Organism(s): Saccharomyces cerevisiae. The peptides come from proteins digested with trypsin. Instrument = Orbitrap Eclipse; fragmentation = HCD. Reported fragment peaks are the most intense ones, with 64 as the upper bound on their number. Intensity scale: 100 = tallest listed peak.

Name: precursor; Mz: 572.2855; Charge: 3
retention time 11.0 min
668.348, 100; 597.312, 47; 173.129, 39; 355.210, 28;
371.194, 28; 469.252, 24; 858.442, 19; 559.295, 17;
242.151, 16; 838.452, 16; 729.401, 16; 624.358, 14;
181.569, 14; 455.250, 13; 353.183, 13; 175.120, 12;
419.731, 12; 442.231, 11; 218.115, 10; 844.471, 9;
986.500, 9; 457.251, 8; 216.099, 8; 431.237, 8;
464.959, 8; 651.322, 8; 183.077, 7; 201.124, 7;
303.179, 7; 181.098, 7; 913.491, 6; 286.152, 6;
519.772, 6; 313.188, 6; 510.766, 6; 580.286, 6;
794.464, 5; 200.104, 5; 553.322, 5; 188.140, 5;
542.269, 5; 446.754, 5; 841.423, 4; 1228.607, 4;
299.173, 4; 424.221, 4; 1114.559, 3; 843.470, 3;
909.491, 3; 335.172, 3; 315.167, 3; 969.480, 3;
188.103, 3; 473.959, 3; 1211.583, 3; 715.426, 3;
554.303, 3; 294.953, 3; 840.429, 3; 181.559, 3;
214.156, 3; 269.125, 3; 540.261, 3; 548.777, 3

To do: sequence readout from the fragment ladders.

Precursor m/z = 572.2855, charge = 3+, neutral mass = 1713.835 Da.

From a start of water plus a proton (19.018), the y ions read from the C-terminal end:
y1 175.120: +156.102 = R
y2 303.179: +128.059 = Q
y3 431.237: +128.058 = Q
y4 559.295: +128.058 = Q
y 729.401: +170.106 = a gap that fits A + V, or G + L/I (order open)
y 858.442: +129.041 = E
y 986.500: +128.058 = Q
y 1114.559: +128.059 = Q
y 1228.607: +114.048 = N
From the last y ion up to MH+: 486.23 = an open gap

Stepping through the b ions from the N-terminus, beginning from a proton (1.007):
b2 201.124: +200.117 = a gap that fits L/I + S, or T + V (order open)
b3 315.167: +114.043 = N

Across the two ladders, b 315.167 to the complement of y 1228.607: 172.08 = a gap that fits A + T (order open)

So far the sequence reads [200.117 Da]N[172.08 Da]NQQE[170.106 Da]QQQR, with masses in place of the unread parts.

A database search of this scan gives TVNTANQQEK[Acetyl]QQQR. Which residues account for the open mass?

TV accounts for the 200.117 gap (calc. 200.116).
TA accounts for the 172.08 gap (calc. 172.085).
K[Acetyl] accounts for the 170.106 gap (calc. 170.106).
Its calculated mass is 1713.839 Da, and the precursor gives 1713.835.

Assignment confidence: 0.90
Peak labels:
173.129  a2+
175.120  y1+
201.124  b2+
286.152  y2-NH3+
303.179  y2+
315.167  b3+
431.237  y3+
542.269  y4-NH3+
548.777  y8-H2O++
559.295  y4+
729.401  y5+
840.429  y6-H2O+
841.423  y6-NH3+
858.442  y6+
969.480  y7-NH3+
986.500  y7+
1114.559  y8+
1211.583  y9-NH3+
1228.607  y9+